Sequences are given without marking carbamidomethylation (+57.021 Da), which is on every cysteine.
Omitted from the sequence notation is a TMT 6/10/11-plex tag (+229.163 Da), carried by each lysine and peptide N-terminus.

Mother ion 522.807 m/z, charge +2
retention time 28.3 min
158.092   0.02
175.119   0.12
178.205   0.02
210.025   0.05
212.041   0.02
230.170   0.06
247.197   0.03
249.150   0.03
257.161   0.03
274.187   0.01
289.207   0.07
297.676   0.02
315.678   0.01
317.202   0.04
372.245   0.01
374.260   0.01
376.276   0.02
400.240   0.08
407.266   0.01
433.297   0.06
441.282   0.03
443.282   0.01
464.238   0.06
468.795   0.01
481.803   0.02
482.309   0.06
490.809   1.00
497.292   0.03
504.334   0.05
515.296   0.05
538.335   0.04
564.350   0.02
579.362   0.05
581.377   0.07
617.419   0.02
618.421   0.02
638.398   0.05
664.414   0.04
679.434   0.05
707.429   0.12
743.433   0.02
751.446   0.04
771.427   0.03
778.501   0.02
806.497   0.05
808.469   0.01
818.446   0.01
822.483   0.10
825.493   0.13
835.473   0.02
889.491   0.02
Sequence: SM(ox)PPIVR
Certainty: 0.98
Monoisotopic mass: 1043.6000 Da
Explained intensity: 62%
Precursor neutral mass: 1043.599 Da
Termini: one end was not made by the enzyme
Annotation: 158.09 (y1-NH3) | 175.12 (y1) | 230.17 (intact tag) | 257.16 (y2-NH3) | 274.19 (y2) | 289.21 (a1) | 317.20 (b1) | 400.24 (b2-CH4SO) | 464.24 (b2) | 490.81 (parent-CH4SO^2+) | 497.29 (b3-CH4SO) | 564.35 (y5-NH3) | 581.38 (y5) | 664.41 (y6-CH4SO) | 707.43 (b5-CH4SO) | 743.43 (a5) | 771.43 (b5) | 806.50 (b6-CH4SO)

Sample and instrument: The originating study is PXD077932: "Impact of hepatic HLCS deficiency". Organism of origin: Mus musculus. Enzyme used for proteolysis: trypsin. The fragmentation method was HCD, and the measurements were made on Orbitrap Fusion Lumos.